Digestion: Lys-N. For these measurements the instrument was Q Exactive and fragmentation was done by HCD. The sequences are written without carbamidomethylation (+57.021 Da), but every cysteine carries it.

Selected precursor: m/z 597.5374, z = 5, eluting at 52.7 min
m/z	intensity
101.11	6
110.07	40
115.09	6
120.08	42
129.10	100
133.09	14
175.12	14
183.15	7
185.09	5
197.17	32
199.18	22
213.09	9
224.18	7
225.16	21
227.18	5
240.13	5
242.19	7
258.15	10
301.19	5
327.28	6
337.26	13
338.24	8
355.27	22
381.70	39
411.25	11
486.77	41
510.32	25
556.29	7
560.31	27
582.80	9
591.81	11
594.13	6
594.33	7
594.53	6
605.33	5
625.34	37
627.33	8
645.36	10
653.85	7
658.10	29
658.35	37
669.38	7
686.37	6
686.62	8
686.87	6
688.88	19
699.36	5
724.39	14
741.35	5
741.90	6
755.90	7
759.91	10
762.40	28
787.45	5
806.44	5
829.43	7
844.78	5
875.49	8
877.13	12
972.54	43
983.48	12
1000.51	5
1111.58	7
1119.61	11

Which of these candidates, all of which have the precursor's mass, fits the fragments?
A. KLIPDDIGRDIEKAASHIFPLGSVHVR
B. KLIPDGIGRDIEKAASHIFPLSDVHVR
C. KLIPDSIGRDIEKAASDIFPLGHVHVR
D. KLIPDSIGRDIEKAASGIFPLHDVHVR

D, which is KLIPDSIGRDIEKAASGIFPLHDVHVR.

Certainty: near certain
Interpreted peaks:
| m/z | ion |
|---|---|
| 972.54 | y8 |
| 120.08 | imm F |
| 486.77 | y8^2 |
| 110.07 | imm H |
| 381.70 | y6^2 |
| 625.34 | y5 |
| 762.40 | y6 |
| 560.31 | y9^2 |
| 510.32 | y4 |
| 355.27 | b3 |
| 199.18 | LI-CO internal |
| 225.16 | b2-NH3 |
| 688.88 | y12^2 |
| 175.12 | y1 |
| 724.39 | y13^2 |
| 337.26 | b3-H2O |
| 877.13 | y24^3 |
| 411.25 | y3 |
| 1119.61 | y9 |
| 645.36 | y11^2 |
| 759.91 | y14^2 |
| 258.15 | EK internal |
| 213.09 | PD internal |
| 875.49 | y7 |
| 338.24 | b3-NH3 |
| 242.19 | b2 |
| 224.18 | b2-H2O |
| 594.33 | precursor-NH3^5+i |
| 669.38 | b12^2 |
| 594.53 | precursor-NH3^5+2i |
| 594.13 | precursor-NH3^5 |
| 327.28 | a3 |
| 101.11 | a1 |
| 699.36 | PLHDVH internal |
| 227.18 | LI internal |
| 806.44 | y22^3 |
| 185.09 | PD-CO internal |
| 844.78 | y23^3 |
| 240.13 | EK-H2O internal |